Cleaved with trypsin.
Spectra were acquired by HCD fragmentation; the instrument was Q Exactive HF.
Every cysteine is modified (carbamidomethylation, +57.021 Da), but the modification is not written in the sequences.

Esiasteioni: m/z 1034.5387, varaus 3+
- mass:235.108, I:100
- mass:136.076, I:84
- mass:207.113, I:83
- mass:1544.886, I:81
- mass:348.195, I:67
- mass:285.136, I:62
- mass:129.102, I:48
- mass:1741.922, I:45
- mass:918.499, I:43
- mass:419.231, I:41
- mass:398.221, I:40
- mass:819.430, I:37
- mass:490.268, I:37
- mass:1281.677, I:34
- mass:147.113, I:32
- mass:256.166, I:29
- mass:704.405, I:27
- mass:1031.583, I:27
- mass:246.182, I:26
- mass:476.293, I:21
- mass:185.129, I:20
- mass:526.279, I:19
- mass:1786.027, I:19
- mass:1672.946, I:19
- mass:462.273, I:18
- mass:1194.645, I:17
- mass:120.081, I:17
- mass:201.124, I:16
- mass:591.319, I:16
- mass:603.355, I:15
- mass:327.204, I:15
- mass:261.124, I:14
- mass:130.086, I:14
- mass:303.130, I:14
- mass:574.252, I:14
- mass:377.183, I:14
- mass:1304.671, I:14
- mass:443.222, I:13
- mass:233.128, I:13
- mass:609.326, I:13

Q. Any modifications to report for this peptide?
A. None.

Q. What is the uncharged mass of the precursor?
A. M = (m/z − 1.00728) × 3 = 3100.594 Da.

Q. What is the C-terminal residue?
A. K (lysine).

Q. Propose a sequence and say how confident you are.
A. AYLAALETLDNGKPYSISYLVDLDMVVK
Assignment confidence: 99%

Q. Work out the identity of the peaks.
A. b2 = 235.11, imm. Y = 136.08, a2 = 207.11, b3 = 348.20, y1-H2O = 129.10, y15 = 1741.92, y8 = 918.50, b4 = 419.23, y7 = 819.43, b5 = 490.27, y11 = 1281.68, y1 = 147.11, LAA internal = 256.17, y6 = 704.41, y9 = 1031.58, y2 = 246.18, y4 = 476.29, LA internal = 185.13, a5 = 462.27, y10 = 1194.65, SI internal = 201.12, y5 = 591.32, b6 = 603.36, PY internal = 261.12, y1-NH3 = 130.09, b24-H2O 2+ = 1304.67, PY-CO internal = 233.13

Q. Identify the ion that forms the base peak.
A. m/z 235.108 corresponds to b2, i.e. the first 2 residues (AY), charge 1+.

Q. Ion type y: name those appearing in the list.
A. y1, y2, y4, y5, y6, y7, y8, y9, y10, y11 and y15.

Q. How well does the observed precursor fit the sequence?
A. Error in ppm: -3.2 (calculated m/z 1034.5420).